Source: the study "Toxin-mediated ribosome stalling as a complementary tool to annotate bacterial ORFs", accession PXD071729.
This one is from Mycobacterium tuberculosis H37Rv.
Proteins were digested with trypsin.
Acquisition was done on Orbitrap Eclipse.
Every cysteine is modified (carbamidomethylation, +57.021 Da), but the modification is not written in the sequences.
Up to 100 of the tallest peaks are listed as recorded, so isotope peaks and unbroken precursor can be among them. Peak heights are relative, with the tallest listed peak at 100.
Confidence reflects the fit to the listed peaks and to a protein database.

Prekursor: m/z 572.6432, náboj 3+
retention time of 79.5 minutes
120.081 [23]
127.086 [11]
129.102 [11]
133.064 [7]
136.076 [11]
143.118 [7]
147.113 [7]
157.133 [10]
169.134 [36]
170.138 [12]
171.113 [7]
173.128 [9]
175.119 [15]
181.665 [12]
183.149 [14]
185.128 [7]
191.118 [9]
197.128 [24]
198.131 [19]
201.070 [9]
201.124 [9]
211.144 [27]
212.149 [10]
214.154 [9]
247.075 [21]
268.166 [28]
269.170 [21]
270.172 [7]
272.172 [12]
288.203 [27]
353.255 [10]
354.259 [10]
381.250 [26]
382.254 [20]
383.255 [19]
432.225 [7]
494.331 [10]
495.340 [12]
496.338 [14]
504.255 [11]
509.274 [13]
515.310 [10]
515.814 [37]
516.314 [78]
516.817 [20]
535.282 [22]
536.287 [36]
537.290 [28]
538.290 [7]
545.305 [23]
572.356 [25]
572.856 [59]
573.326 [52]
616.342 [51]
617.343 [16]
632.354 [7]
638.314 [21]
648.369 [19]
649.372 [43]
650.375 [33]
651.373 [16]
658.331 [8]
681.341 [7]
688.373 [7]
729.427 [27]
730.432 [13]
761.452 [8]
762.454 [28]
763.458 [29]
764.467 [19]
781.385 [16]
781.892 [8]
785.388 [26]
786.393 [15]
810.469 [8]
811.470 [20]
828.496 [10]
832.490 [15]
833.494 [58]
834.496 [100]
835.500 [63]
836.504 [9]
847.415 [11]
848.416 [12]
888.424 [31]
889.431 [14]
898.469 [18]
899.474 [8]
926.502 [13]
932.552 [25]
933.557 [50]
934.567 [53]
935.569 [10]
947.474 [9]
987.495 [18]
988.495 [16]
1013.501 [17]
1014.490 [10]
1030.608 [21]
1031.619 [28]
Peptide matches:
1. MRQEITEVIALQER 0.90
Molecular formula: C72H126N22O24S; Monoisotopic mass: 1714.9036 Da; Error: +2.4 ppm; Backbone bonds with an ion: 7 of 13; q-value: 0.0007; Protein: 5-methyltetrahydropteroyltriglutamate--homocysteine methyltransferase (metE, P9WK07); Protein positions: 467-480; Protein's organism: Mycobacterium tuberculosis; Precursor neutral mass: 1714.908 Da
Marked peaks:
616.342,y5+
888.424,b7+
729.427,y6+
545.305,y4+
811.470,y7-NH3+
987.495,b8+
617.343,y5+ M+1
988.495,b8+ M+1
175.119,y1+
889.431,b7+ M+1
730.432,y6+ M+1
828.496,y7+
658.331,b5+
432.225,y3+
Probably co-isolated: IPVALLTTTGR, 2+, precursor 571.35. Ions: b2+ 211.144, b4+ 381.250, b5+ 494.331, y5+ 535.282, y6+ 648.369, y7+ 761.452, y8+ 832.490